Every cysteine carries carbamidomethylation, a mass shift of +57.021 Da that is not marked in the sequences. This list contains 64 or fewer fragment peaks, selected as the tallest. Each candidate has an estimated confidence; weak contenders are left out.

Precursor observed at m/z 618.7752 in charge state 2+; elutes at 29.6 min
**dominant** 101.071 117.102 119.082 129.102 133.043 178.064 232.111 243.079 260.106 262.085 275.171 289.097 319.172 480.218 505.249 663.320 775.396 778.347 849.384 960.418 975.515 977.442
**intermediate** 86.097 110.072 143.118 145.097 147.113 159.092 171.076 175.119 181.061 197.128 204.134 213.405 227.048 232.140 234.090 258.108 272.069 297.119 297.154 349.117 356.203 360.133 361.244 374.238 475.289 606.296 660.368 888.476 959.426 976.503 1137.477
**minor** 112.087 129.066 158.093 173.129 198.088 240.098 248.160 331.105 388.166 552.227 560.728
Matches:
1. VCQADGTWSGR, firm, 99%
Elemental formula: C50H77N17O18S | Theoretical neutral mass: 1235.5353 Da | Matched intensity: 52% | Bond coverage: 10 of 10 | Neutral mass: 1235.536 Da
Fragment matches: Imm-Q = 101.071 | Imm-R-17 = 112.087 | Imm-C(cam) = 133.043 | y1-17 = 158.093 | Imm-W = 159.092 | y1 = 175.119 | a2 = 232.111 | y2 = 232.140 | b2 = 260.106 | internal CQ = 289.097 | y3 = 319.172 | internal CQA = 360.133 | b3 = 388.166 | y9-18^2+ = 480.218 | y4 = 505.249 | y10-17^2+ = 560.728 | y5 = 606.296 | y6 = 663.320 | y7 = 778.347 | y8 = 849.384 | y9-18 = 959.426 | y9-17 = 960.418 | y9 = 977.442 | y10 = 1137.477

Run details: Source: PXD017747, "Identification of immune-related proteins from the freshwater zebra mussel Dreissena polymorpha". Species sampled: Dreissena polymorpha. The proteins were cleaved with trypsin. Source instrument: Q Exactive HF.